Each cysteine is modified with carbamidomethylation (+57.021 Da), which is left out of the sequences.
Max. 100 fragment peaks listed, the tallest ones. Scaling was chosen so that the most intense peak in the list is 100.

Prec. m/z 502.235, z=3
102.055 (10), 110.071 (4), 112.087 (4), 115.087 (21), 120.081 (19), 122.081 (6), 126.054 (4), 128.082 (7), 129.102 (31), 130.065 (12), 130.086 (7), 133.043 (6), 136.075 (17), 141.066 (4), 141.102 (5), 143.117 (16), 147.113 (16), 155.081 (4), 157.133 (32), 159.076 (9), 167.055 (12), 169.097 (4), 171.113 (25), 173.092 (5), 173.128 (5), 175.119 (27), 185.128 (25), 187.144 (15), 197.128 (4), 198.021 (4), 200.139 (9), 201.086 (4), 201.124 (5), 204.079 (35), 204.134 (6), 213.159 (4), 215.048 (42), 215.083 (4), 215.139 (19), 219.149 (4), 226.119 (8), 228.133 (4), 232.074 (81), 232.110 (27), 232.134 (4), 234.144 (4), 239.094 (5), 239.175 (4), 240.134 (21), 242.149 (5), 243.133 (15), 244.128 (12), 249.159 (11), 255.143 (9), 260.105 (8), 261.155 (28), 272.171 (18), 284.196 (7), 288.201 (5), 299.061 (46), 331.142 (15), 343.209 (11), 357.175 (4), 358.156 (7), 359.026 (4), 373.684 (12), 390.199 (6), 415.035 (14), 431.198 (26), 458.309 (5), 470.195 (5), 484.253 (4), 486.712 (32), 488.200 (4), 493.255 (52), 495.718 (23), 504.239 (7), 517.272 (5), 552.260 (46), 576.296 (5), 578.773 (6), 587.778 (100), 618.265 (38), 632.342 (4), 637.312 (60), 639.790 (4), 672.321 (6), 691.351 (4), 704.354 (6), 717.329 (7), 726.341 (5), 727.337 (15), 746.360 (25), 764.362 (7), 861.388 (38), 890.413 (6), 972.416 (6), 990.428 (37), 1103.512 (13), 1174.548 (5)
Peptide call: ACVALEDKDCAPR
Match confidence: very high, 99%
Molecular formula: C60H101N19O22S2 | Theoretical neutral mass: 1503.6810 Da | Matched intensity: 60% | Order taken from the database: D9-C10
Explained peaks:
587.778 y10^2+
232.074 b2
637.312 y11^2+
552.260 y9^2+
618.265 y5
861.388 y7
990.428 y8
204.079 a2
486.712 y8-H2O^2+
157.133 internal-AL-CO
232.110 internal-CV-CO
175.119 y1
431.198 y7^2+
746.360 y6
185.128 internal-AL
171.113 internal-VA
495.718 y8^2+
215.139 internal-LE-CO
272.171 y2
143.117 internal-VA-CO
331.142 b3
243.133 internal-LE
1103.512 y9
373.684 y6^2+
244.128 internal-DK
343.209 y3
102.055 imm E
255.143 y2-NH3
260.105 internal-CV
717.329 y12^2+
284.196 internal-VAL
133.043 imm C(cam)
972.416 y8-H2O
578.773 y10-H2O^2+
141.102 internal-AP-CO
1174.548 y10
488.200 internal-EDKD
169.097 internal-AP
112.087 imm R-NH3

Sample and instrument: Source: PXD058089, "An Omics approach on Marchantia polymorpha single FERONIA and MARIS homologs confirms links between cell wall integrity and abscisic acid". Species: Marchantia polymorpha. Sample conditions: run type: fraction series; material: thallus with rhizoids; pooled conditions: Tak-1, Tak-2, Mpfer-1, Mpmri-1; extract: strong cation exchange fractionation; fraction: SCX fraction 6. Protease for the digest: trypsin. How were the spectra acquired? On Q Exactive Plus, using HCD.